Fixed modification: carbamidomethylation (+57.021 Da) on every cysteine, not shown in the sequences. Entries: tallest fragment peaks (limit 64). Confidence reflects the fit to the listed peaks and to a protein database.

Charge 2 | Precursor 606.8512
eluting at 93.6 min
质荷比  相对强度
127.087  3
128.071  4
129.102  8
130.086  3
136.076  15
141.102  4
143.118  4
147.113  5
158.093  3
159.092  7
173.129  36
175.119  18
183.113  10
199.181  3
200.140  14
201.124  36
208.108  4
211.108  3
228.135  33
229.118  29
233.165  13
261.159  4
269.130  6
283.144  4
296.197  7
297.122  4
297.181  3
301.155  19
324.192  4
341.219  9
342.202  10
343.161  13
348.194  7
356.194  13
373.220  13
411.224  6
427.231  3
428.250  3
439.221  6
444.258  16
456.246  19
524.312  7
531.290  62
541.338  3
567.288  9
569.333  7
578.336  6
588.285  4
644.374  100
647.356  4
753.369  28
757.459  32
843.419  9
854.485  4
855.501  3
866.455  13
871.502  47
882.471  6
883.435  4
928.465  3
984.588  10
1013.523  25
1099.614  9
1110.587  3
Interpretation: LDINILSAPTR
Confidence in the match: near certain
Monoisotopic mass: 1211.6874 Da | Precursor mass error: +0.4 ppm | Intensity explained: 63% | Cleavages seen: 9 of 10 | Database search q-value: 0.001 | Observed mass: 1211.688 Da | Termini: one end was not made by the enzyme | Order not shown by the fragments: P9-T10
Peak labels: y1 at 175.119 | y3 at 373.220 | y4 at 444.258 | y5 at 531.290 | y6 at 644.374 | y7 at 757.459 | y8 at 871.502 | y9 at 984.588 | y10 at 1099.614 | b2 at 229.118 | b3 at 342.202 | b4 at 456.246 | b5 at 569.333 | y1-17 at 158.093 | y3-17 at 356.194 | y4-17 at 427.231 | b2-18 at 211.108 | b3-18 at 324.192 | b4-17 at 439.221 | a2 at 201.124 | a4 at 428.250 | a5 at 541.338 | internal-IN-28 at 200.140 | internal-IN at 228.135 | internal-INI at 341.219 | internal-DIN at 343.161

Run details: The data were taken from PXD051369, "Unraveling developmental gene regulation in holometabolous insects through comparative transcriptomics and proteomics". The specimen is from Bombyx mori. Sample conditions: material: whole animal; time: egg, freshly laid (white); stage: egg. The peptides come from proteins digested with trypsin. Instrument: Orbitrap Exploris 480 (fragmentation by HCD).